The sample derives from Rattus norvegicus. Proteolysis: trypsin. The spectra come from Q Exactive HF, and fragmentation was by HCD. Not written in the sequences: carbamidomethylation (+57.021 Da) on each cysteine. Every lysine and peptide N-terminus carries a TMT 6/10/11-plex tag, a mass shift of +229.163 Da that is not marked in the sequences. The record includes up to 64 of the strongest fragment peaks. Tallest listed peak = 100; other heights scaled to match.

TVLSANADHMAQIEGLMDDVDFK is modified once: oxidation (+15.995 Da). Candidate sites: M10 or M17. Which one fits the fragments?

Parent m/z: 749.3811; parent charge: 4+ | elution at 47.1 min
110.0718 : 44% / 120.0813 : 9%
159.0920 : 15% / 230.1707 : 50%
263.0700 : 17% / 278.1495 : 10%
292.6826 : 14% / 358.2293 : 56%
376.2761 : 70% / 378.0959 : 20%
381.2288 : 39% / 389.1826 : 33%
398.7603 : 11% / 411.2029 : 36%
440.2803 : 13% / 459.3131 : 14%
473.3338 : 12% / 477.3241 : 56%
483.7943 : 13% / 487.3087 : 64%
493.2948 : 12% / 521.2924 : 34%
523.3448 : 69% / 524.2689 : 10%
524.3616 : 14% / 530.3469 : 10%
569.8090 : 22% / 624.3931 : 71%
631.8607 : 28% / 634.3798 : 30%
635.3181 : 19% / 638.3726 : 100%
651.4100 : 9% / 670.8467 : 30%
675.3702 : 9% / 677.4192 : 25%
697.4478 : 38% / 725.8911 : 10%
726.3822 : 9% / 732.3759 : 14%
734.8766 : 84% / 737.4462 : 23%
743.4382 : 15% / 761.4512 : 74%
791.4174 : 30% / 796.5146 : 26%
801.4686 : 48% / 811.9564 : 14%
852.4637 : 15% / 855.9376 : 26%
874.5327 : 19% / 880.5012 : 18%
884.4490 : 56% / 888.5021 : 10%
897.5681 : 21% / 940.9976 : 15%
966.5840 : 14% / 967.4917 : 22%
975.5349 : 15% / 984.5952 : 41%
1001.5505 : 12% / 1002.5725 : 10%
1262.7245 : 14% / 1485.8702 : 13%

The modification is placed on M17, which gives TVLSANADHMAQIEGLM[+15.9949]DDVDFK. b12 2+ at 734.8766, b13 2+ at 791.4174 and b15 2+ at 884.4490 can be matched with the modification on M17, but not with it on M10.

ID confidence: 99%
Marked peaks:
- y3, 638.3726
- b12 2+, 734.8766
- y1, 376.2761
- y2, 523.3448
- b15 2+, 884.4490
- cleaved tag, 230.1707
- imm(H), 110.0718
- b13 2+, 791.4174
- b11 2+, 670.8467
- b14 2+, 855.9376
- y4, 737.4462
- y6, 967.4917
- b9 2+, 569.8090
- int. M[+15.9949]DD, 378.0959
- y5, 852.4637
- b16 2+, 940.9976
- b8, 1001.5505
- imm(F), 120.0813
Probable second peptide in the scan: SGIPIVTSPYQIHFTK, 3+, precursor 749.44. Ions: y2 477.3241, b3 487.3087, y3 624.3931, b5 697.4478, y4 761.4512, b6 796.5146, y5 874.5327, b7 897.5681, b8 984.5952